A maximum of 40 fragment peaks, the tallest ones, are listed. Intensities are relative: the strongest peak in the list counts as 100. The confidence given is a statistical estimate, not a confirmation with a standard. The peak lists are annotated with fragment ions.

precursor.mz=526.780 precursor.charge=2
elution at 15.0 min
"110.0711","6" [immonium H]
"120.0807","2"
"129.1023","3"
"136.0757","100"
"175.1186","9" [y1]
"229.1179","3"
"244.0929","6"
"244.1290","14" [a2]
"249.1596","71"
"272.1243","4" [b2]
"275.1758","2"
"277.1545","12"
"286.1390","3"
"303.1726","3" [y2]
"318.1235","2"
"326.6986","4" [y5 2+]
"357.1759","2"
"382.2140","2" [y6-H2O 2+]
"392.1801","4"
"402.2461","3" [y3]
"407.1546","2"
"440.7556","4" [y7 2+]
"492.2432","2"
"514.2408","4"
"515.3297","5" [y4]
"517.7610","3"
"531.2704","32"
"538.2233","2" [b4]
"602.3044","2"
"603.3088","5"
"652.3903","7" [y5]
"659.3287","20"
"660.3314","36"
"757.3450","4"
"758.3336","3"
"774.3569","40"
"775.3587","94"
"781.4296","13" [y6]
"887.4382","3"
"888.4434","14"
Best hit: [Carbamidomethyl]-DVEHLVQR
Est. probability: 0.25
Alternative assignments: D[Carbamidomethyl]VEHLVQR (0.15); another sequence or form (0.60)
Neutral mass: 1051.545 Da

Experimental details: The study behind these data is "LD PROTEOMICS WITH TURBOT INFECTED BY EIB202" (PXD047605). Source organism: Scophthalmus maximus. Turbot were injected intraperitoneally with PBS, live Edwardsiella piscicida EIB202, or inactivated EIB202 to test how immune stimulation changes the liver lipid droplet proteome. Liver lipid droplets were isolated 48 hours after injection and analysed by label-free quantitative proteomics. Recorded for this sample: material: liver lipid droplets; time: 48 hours post-injection; treatment: PBS injection (control). The peptides come from proteins digested with trypsin. Instrument and fragmentation method: Q Exactive HF, HCD.